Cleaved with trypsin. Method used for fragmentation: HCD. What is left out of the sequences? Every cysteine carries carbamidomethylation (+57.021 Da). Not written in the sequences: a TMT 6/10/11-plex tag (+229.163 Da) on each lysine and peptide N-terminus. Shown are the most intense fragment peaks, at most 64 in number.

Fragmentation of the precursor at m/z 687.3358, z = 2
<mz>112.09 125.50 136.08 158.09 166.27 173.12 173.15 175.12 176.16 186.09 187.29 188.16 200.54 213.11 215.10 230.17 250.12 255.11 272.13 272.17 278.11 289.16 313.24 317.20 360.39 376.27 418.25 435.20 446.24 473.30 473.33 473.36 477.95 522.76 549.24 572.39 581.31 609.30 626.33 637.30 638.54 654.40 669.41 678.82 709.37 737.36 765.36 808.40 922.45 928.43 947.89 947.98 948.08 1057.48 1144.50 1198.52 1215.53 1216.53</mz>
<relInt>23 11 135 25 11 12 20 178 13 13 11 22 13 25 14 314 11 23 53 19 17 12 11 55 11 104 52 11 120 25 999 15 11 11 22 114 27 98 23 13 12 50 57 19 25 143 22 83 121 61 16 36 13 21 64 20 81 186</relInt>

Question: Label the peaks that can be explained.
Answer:
175.12,y(1)
289.16,y(2)
637.30,y(5)
765.36,y(6)
928.43,y(7)
1057.48,y(8)
317.20,b(1)
446.24,b(2)
609.30,b(3)
737.36,b(4)
808.40,b(5)
922.45,b(6)
158.09,y(1)-NH3
272.13,y(2)-NH3
435.20,y(3)-NH3
549.24,y(4)-NH3
418.25,a(2)
581.31,a(3)
709.37,a(4)
678.82,precursor-NH3^2
112.09,imm(R-NH3)
136.08,imm(Y)
230.17,tag ion

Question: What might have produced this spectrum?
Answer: {"SEYQANYNR": "secure"}

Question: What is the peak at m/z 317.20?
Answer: Peak m/z 317.20 -> b(1): the first residue (S), charge 1+.

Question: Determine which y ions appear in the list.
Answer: y1, y2, y5, y6, y7 and y8.

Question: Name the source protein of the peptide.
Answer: Uncharacterized protein (CHLRE_09g390949v5, A8J199), residues 130 to 138.